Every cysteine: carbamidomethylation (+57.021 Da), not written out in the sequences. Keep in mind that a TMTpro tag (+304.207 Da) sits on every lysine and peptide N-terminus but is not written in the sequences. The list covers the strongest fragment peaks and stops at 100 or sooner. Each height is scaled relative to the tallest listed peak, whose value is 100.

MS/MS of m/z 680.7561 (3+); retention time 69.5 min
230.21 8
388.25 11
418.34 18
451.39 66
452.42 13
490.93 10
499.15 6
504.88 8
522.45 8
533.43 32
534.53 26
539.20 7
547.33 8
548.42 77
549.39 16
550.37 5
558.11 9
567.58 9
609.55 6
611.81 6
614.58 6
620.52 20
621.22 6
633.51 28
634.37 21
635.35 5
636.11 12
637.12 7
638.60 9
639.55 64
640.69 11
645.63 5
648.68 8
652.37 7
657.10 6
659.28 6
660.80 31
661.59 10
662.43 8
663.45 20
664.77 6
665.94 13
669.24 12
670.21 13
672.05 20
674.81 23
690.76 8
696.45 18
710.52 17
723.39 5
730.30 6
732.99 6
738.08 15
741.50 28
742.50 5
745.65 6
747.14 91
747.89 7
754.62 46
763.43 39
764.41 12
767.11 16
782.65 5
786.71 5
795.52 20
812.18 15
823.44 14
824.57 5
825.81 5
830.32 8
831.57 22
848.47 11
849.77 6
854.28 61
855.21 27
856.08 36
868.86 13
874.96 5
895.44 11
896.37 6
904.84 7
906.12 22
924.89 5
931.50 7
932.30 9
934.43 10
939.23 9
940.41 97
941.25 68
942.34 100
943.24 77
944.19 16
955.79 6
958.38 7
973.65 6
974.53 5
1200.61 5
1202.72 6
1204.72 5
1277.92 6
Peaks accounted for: 451.39 (y1 +K); 548.42 (y2 +P); 490.93 (y3^2 +K); 1277.92 (y6 +PLS); 639.55 (y6^2); 754.62 (y8^2 +TE); 812.18 (y9^2 +D); 418.34 (b1 +I); 533.43 (b2 +D); 763.43 (b4 +TE); 973.65 (b6 +PL); 747.14 (b8^2 +SK); 795.52 (b9^2 +P); 738.08 (b8-18^2); 674.81 (parent-18^3); 452.42 (y1 13C); 549.39 (y2 13C); 764.41 (b4 13C)
Peptide matches: {"IDTEPLSKPK": 0.99}
Modifications: only the fixed ones
Theoretical neutral mass: 2039.2448 Da
Protein match: CD2-associated protein (Cd2ap, F1LRS8)
Organism: Rattus norvegicus
Neutral mass: 2039.246 Da
Order not shown by the fragments: T3-E4, P5-L6

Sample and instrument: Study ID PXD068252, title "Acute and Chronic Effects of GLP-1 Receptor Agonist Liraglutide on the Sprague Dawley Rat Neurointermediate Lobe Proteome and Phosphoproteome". The sample material stems from Rattus norvegicus. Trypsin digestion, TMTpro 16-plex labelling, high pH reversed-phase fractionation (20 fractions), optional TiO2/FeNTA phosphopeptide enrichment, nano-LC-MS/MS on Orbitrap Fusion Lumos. Recorded for this sample: material: neurointermediate lobe of pituitary; strain: Sprague Dawley; fraction: 12. Protease for the digest: trypsin. Instrument = Orbitrap Fusion Lumos; fragmentation = CID. Low-resolution MS/MS; allow 0.5 m/z on fragment masses.